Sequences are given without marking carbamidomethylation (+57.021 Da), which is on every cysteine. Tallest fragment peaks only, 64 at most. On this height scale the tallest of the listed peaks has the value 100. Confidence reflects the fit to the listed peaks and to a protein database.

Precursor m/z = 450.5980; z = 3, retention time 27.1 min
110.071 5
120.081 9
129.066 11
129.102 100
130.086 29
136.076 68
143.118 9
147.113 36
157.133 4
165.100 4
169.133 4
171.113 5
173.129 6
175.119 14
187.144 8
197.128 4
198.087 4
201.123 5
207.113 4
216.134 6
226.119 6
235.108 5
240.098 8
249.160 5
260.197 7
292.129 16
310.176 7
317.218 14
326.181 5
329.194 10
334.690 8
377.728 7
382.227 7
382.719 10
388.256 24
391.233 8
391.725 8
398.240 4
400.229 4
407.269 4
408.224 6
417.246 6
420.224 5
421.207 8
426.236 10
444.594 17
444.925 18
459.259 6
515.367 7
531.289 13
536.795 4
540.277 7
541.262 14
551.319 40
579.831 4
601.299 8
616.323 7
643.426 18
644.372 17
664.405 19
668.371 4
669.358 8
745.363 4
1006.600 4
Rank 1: QSKVDKLYAGLK [0.99]
Modifications: none; Elemental formula: C61H104N16O18; Calculated monoisotopic mass: 1348.7715 Da; Mass error: +0.5 ppm; Bonds covered: 7 of 11; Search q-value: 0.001; Observed mass: 1348.772 Da
Matched peaks: int AG = 129.066; y1-18 = 129.102; y1-17 = 130.086; imm(Y) = 136.076; int GL-28 = 143.118; y1 = 147.113; int GL = 171.113; b2-18 = 198.087; int YA-28 = 207.113; int SK = 216.134; int YA = 235.108; y2 = 260.197; int YAG = 292.129; y3 = 317.218; b3-18 = 326.181; b6-18^2+ = 334.690; y4 = 388.256; b7-18^2+ = 391.233; b7-17^2+ = 391.725; b4-17 = 426.236; parent-18^3+ = 444.594; parent-17^3+ = 444.925; b10-18^2+ = 536.795; b5-18 = 540.277; b5-17 = 541.262; y5 = 551.319; y6 = 664.405; b6-18 = 668.371; b6-17 = 669.358; y9 = 1006.600

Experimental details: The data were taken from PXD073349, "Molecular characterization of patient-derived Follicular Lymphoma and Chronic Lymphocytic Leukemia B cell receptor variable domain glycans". Organism of origin: Homo sapiens. Conditions of this sample: material: B cell receptor immunoglobulin (gel band); isotype: IgM. The proteins were cleaved with trypsin. The mass spectrometer was Orbitrap Exploris 480.